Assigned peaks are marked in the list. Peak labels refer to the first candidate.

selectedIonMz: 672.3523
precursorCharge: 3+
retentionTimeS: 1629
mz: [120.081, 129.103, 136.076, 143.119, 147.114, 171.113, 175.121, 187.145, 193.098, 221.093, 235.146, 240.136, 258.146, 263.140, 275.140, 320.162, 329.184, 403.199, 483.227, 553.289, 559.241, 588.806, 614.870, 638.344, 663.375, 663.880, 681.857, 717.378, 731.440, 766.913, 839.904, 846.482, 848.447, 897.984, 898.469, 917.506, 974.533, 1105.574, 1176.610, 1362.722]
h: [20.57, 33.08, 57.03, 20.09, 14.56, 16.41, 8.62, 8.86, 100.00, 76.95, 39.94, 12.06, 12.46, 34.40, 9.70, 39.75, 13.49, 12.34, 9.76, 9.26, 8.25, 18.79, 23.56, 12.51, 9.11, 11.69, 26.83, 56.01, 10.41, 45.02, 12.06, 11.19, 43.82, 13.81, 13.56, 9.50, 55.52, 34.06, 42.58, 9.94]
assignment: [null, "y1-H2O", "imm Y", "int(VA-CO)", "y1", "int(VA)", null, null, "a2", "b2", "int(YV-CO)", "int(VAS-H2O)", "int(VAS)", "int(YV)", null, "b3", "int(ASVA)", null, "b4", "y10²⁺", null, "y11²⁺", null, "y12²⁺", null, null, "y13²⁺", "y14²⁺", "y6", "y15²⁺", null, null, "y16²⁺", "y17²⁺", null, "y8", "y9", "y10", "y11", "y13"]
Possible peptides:
* GYVYVASVAMGADKNQTLK, probability 99%
Modifications: none | Formula: C89H143N23O28S | Monoisotopic mass: 2014.0194 Da | Mass error: +7.8 ppm | Matched intensity: 85% | Bond coverage: 12 of 18 | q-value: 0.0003 | Measured neutral mass: 2014.035 Da | Cleavage: one end was not made by the enzyme

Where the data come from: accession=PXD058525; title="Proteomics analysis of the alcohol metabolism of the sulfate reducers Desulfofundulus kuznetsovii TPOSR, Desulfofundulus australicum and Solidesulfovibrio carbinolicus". The sample was digested using trypsin. The mass spectrometer used was Orbitrap Exploris 480, with HCD as the fragmentation method.